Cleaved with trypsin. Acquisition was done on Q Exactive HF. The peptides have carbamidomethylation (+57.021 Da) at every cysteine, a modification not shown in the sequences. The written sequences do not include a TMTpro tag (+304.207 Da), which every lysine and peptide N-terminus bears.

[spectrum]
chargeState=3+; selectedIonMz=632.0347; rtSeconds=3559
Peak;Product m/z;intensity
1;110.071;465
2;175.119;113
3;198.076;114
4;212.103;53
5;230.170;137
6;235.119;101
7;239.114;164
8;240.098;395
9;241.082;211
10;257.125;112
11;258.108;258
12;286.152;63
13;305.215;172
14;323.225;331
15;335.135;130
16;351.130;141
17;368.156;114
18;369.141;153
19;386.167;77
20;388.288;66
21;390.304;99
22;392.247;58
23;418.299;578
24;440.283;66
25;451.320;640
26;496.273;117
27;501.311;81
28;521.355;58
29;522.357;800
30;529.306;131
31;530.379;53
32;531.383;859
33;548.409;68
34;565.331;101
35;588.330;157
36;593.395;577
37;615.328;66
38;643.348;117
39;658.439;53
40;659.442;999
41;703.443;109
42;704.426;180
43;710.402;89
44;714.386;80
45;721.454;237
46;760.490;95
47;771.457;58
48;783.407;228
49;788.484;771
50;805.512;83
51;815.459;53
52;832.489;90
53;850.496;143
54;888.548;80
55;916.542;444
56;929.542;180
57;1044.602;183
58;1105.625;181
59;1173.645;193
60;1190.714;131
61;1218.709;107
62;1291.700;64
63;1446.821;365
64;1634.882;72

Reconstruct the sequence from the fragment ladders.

Neutral mass 1893.082 Da (precursor m/z 632.0347, 3+).

y ladder, starting at 19.018 for water plus a proton, read from the C-terminus:
y1 451.320: +432.302 = K(+304.21)
y2 522.357: +71.037 = A
y3 593.395: +71.038 = A
y4 721.454: +128.059 = Q
y5 850.496: +129.042 = E
From the last y ion to the intact peptide (MH+): 1043.59 = a gap, left open

b series, read from the N-terminus, beginning at a proton (1.007):
b1 418.299: +417.292 = L/I with the terminal +304.21
b2 531.383: +113.084 = L/I
b3 659.442: +128.059 = Q
b4 788.484: +129.042 = E
b5 916.542: +128.058 = Q
b6 1044.602: +128.060 = Q
b7 1173.645: +129.043 = E

The match is LLQEQQEQAAK (calculated mass 1893.082 Da). Telling L from I takes more than these masses.

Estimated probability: 99%
Ions assigned: 451.320: y1; 522.357: y2; 593.395: y3; 721.454: y4; 850.496: y5; 418.299: b1; 531.383: b2; 659.442: b3; 788.484: b4; 916.542: b5; 1044.602: b6; 1173.645: b7; 703.443: y4-H2O; 704.426: y4-NH3; 832.489: y5-H2O; 771.457: b4-NH3; 390.304: a1; 760.490: a4; 888.548: a5; 240.098: int QE-H2O; 257.125: int QQ; 258.108: int QE; 368.156: int QEQ-H2O; 386.167: int QEQ; 305.215: intact tag